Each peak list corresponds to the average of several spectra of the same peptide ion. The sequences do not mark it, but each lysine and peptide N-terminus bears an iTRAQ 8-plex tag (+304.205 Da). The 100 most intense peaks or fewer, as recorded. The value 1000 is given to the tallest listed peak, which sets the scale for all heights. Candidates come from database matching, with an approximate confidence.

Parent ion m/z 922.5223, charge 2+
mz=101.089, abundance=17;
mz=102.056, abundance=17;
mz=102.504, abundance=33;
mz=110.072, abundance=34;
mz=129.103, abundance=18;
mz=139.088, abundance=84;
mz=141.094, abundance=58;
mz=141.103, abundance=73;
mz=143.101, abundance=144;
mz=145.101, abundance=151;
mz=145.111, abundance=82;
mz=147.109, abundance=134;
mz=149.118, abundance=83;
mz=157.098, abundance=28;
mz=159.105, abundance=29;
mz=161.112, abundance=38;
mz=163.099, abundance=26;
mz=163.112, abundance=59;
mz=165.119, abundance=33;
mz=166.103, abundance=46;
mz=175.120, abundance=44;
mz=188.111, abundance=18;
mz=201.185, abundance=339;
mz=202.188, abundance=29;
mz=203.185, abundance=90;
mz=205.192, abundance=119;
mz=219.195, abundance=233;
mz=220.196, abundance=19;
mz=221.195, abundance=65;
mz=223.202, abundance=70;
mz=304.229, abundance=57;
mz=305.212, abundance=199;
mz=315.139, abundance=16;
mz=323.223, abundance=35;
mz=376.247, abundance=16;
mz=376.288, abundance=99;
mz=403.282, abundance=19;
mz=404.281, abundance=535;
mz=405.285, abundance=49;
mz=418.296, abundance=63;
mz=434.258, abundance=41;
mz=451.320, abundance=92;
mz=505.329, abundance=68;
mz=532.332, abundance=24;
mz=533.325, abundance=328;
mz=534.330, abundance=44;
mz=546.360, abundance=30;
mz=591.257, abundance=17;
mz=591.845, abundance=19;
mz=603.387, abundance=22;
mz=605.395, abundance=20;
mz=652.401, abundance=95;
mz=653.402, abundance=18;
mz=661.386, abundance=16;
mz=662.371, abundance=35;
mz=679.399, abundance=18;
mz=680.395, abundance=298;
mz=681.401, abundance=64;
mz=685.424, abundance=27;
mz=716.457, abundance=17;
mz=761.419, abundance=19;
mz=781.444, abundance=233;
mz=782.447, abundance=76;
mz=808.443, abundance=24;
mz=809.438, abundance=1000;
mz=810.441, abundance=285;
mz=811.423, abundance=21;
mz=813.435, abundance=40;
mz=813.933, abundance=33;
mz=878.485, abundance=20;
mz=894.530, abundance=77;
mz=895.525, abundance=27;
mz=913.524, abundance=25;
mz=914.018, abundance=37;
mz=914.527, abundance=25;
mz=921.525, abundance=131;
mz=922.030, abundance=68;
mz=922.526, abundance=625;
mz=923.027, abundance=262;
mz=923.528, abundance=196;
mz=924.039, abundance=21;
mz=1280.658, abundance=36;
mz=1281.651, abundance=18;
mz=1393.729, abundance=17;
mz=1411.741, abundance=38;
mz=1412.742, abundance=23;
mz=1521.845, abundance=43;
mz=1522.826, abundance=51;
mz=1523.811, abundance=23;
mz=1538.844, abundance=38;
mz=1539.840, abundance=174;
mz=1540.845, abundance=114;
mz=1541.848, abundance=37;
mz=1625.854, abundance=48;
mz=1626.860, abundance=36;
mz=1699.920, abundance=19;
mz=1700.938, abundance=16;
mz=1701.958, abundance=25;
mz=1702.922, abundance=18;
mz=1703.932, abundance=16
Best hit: ELDREFGELK
Estimated confidence: fairly high
Lower-ranked matches: none
Modifications: only the fixed ones; Formula: C68[13C]14H134N20[15N]2O25; Monoisotopic mass: 1843.0301 Da; Species: Escherichia coli; Stretches of unproven order: L2-D3, R4-E8
Assigned peaks: 102.056: immonium E; 305.212: intact tag; 434.258: b1; 451.320: y1; 591.845: y7^2; 662.371: b3; 913.524: p-18^2; 914.018: p-17^2; 914.527: p-17^2 iso1; 922.526: p^2; 923.027: p^2 iso1; 923.528: p^2 iso2; 924.039: p^2 iso3; 1280.658: b8; 1281.651: b8 iso1; 1393.729: b9

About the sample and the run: Sample species: Escherichia coli. Method used for fragmentation: HCD.